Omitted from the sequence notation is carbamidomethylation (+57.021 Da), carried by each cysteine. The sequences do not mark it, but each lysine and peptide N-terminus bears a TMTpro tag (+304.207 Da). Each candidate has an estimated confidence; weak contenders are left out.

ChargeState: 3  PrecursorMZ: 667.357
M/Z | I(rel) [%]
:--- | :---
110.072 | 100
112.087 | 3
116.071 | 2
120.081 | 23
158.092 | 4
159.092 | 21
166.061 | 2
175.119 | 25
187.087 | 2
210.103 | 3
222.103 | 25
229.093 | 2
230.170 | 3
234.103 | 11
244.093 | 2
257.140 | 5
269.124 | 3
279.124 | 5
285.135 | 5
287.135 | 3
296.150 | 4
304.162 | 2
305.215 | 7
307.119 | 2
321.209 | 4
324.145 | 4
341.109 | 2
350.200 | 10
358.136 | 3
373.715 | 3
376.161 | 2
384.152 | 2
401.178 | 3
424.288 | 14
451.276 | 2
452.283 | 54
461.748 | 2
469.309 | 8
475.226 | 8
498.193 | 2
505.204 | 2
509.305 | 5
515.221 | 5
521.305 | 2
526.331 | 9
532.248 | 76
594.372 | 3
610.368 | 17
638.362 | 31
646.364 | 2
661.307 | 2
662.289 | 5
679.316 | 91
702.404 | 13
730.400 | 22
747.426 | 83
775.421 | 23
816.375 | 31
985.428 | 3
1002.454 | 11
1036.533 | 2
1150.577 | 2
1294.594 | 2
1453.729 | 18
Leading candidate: NKFWHFGGNER [fairly high]
Modifications: only the fixed ones
Chemical formula: C80[13C]14H136N22[15N]4O22
Theoretical neutral mass: 1999.0674 Da
Share of listed intensity explained: 53%
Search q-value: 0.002
Source protein: Glycine N-acyltransferase (GLYAT, Q6IB77)
Organism: Homo sapiens
Observed mass: 1999.049 Da
Order not shown by the fragments: N1-F3, G8-N9
Ion assignments:
mz,ion
110.072,imm(H)
112.087,imm(R-NH3)
120.081,imm(F)
158.092,y1-NH3
159.092,imm(W)
175.119,y1
229.093,int. GGN
244.093,int. NE
257.140,int. HF-CO
285.135,int. HF
287.135,y2-NH3
296.150,int. WH-CO
304.162,y2
305.215,intact tag
324.145,int. WH
358.136,int. GGNE
376.161,int. FGGN
401.178,y3-NH3
475.226,y4
515.221,y5-NH3
532.248,y5
661.307,y6-H2O
662.289,y6-NH3
679.316,y6
816.375,y7
985.428,y8-NH3
1002.454,y8

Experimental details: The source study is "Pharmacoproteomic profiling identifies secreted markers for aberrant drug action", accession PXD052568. In terms of species, the sample is from Homo sapiens. The sample: strain: HepaRG. Cleavage enzyme: trypsin.